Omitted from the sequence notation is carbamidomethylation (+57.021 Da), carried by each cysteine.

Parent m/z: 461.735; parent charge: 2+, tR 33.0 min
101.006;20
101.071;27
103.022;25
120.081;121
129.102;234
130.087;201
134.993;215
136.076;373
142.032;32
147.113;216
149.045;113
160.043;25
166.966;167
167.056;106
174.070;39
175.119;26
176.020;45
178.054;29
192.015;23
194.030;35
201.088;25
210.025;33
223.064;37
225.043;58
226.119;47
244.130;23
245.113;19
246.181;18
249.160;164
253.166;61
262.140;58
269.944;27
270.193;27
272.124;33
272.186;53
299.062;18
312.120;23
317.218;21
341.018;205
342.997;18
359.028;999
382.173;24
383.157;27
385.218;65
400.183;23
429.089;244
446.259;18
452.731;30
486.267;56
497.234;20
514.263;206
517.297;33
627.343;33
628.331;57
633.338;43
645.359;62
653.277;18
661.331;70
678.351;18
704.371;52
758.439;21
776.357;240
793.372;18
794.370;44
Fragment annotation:
  147.113 y1
  262.140 y2
  653.277 y5
  270.193 b2
  385.218 b3
  514.263 b4
  661.331 b5
  776.357 b6
  129.102 y1-18
  130.087 y1-17
  244.130 y2-18
  245.113 y2-17
  253.166 b2-17
  497.234 b4-17
  486.267 a4
  633.338 a5
  452.731 p-18^2
  120.081 imm F
Peptide call: IRDEFDK (0.99)
Formula: C40H63N11O14; Calculated monoisotopic mass: 921.4556 Da; Cleavages seen: 5 of 6; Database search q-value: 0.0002; Protein match: E3 ubiquitin-protein ligase TRIM35 (Trim35, Q8C006); Position in protein: 187-193; Precursor neutral mass: 921.455 Da; Residues whose order the peaks leave open: I1-R2

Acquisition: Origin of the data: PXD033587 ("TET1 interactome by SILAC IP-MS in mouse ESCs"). The sample comes from Mus musculus. Experimental condition: material: embryonic stem cells; silac mix: Tet1 FLAG IP (light) vs empty vector IP (heavy). Enzyme: trypsin. Spectra from LTQ Orbitrap Velos, fragmentation method HCD.